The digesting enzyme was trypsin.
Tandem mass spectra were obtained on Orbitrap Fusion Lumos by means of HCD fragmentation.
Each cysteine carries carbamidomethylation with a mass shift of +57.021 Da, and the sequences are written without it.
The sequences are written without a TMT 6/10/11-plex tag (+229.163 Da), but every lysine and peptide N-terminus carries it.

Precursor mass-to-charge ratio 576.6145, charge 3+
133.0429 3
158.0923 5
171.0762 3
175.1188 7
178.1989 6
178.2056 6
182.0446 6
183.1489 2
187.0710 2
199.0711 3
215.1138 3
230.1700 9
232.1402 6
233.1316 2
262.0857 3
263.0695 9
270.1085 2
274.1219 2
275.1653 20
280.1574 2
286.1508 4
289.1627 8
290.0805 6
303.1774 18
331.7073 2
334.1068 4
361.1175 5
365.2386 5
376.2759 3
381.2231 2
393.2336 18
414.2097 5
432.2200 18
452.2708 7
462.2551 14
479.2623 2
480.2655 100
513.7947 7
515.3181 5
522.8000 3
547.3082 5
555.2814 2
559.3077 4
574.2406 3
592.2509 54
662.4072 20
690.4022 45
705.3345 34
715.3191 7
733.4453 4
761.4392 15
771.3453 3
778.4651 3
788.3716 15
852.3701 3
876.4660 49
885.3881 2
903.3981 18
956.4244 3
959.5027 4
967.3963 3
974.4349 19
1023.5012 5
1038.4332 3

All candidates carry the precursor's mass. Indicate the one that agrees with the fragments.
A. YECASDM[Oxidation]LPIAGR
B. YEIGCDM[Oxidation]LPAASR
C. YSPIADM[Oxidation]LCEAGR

C; YSPIADM[Oxidation]LCEAGR. b and y ion matches: 4 for A, 2 for B and 15 for C.

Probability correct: 0.99
Assignments:
ion	m/z
y1 +R	175.1188
y2 +G	232.1402
y3 +A	303.1774
y4 +E	432.2200
y5 +C	592.2509
y6 +L	705.3345
y7 +M[Oxidation]	852.3701
y8 +D	967.3963
y9 +A	1038.4332
b1 +Y	393.2336
b2 +S	480.2655
b4 +PI	690.4022
b5 +A	761.4392
b6 +D	876.4660
b7 +M[Oxidation]	1023.5012
y1-NH3	158.0923
y2-NH3	215.1138
y3-NH3	286.1508
y4-H2O	414.2097
y5-H2O	574.2406
y7-CH4SO	788.3716
y8-CH4SO	903.3981
y9-CH4SO	974.4349
b2-H2O	462.2551
b3-H2O	559.3077
b7-CH4SO	959.5027
a1	365.2386
a2	452.2708
a4	662.4072
a5	733.4453
precursor-CH4SO 3+	555.2814
internal AD	187.0710
internal CE-CO	262.0857
internal DM[Oxidation]	263.0695
internal LC	274.1219
internal CE	290.0805
internal ADM[Oxidation]	334.1068
internal CEA	361.1175
immonium C(cam)	133.0429
intact tag	230.1700